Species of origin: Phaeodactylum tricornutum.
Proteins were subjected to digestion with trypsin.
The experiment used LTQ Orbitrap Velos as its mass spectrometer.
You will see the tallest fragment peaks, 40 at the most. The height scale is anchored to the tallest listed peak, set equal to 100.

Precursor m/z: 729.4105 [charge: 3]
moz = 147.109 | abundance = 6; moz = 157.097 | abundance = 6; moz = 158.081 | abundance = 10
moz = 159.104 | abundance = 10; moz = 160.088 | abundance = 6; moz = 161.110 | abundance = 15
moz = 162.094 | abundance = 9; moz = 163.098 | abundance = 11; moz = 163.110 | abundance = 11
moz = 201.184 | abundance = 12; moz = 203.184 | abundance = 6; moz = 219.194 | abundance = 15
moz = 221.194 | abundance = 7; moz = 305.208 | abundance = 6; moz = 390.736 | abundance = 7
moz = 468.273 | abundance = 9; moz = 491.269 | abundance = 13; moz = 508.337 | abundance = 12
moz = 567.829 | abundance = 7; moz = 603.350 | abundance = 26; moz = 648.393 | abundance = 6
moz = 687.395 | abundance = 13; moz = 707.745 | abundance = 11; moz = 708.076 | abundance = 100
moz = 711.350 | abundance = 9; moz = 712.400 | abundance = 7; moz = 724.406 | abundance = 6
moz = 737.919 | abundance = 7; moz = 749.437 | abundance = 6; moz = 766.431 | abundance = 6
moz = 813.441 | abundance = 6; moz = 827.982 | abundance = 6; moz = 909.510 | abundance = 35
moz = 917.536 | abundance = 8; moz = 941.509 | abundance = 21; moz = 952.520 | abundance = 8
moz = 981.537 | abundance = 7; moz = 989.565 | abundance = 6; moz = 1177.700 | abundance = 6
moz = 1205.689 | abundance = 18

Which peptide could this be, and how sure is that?
(itraq8)-YVGRPVSAAPATGM(ox)GK(itraq8)
Match probability: 0.99

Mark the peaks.
b4++ 390.736
b1 468.273
y7++ 491.269
y2 508.337
b8++ 567.829
b9++ 603.350
y4-CH4SO 648.393
b11++ 687.395
precursor-CH4SO+++ 708.076
y4 712.400
b12++ 737.919
b13++ 766.431
y5 813.441
y7-CH4SO 917.536
y7 981.537
a9 1177.700
b9 1205.689

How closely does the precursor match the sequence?
Referenced to the computed m/z of 729.4119, the error is -1.9 ppm.